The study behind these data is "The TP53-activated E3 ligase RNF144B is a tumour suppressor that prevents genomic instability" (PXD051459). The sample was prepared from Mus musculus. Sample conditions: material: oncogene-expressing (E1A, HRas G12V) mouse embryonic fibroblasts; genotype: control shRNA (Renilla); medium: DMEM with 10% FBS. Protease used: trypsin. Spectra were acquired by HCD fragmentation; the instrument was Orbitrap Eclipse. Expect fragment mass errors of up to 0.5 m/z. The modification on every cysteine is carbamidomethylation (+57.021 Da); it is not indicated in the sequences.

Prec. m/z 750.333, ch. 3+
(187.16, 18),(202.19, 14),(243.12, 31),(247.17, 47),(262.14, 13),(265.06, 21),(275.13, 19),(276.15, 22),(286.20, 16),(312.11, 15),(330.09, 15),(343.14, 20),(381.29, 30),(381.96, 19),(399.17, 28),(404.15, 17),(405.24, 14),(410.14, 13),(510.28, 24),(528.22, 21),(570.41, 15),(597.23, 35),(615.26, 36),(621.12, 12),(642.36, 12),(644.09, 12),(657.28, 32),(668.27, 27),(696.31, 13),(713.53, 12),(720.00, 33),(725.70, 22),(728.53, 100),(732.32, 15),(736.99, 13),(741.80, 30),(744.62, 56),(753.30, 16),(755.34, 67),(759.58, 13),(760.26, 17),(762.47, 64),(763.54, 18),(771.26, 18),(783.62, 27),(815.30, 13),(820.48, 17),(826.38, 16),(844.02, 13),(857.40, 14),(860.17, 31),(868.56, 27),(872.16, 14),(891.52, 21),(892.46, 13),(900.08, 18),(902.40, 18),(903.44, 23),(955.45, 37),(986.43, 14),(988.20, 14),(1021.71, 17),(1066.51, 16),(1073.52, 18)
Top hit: PGETQEEEANSGEEPFIETR, fairly confident, 90%
Modified residues: none | Formula: C93H141N25O40 | Share of listed intensity explained: 16% | Backbone bonds with an ion: 6 of 19 | Observed mass: 2247.977 Da
Identified fragments:
(187.16, 18) <?>,(202.19, 14) <?>,(243.12, 31) <?>,(247.17, 47) <?>,(262.14, 13) <?>,(265.06, 21) <?>,(275.13, 19) <?>,(276.15, 22) <y2>,(286.20, 16) <?>,(312.11, 15) <?>,(330.09, 15) <?>,(343.14, 20) <?>,(381.29, 30) <?>,(381.96, 19) <y6++>,(399.17, 28) <?>,(404.15, 17) <?>,(405.24, 14) <?>,(410.14, 13) <?>,(510.28, 24) <?>,(528.22, 21) <?>,(570.41, 15) <?>,(597.23, 35) <?>,(615.26, 36) <b12++>,(621.12, 12) <?>,(642.36, 12) <b6>,(644.09, 12) <?>,(657.28, 32) <?>,(668.27, 27) <?>,(696.31, 13) <?>,(713.53, 12) <?>,(720.00, 33) <?>,(725.70, 22) <?>,(728.53, 100) <?>,(732.32, 15) <?>,(736.99, 13) <?>,(741.80, 30) <?>,(744.62, 56) <?>,(753.30, 16) <b7-H2O>,(755.34, 67) <?>,(759.58, 13) <?>,(760.26, 17) <?>,(762.47, 64) <y6>,(763.54, 18) <y6 M+1>,(771.26, 18) <b7>,(783.62, 27) <?>,(815.30, 13) <?>,(820.48, 17) <?>,(826.38, 16) <?>,(844.02, 13) <?>,(857.40, 14) <?>,(860.17, 31) <?>,(868.56, 27) <?>,(872.16, 14) <?>,(891.52, 21) <y7>,(892.46, 13) <y7 M+1>,(900.08, 18) <?>,(902.40, 18) <?>,(903.44, 23) <?>,(955.45, 37) <?>,(986.43, 14) <?>,(988.20, 14) <?>,(1021.71, 17) <?>,(1066.51, 16) <?>,(1073.52, 18) <?>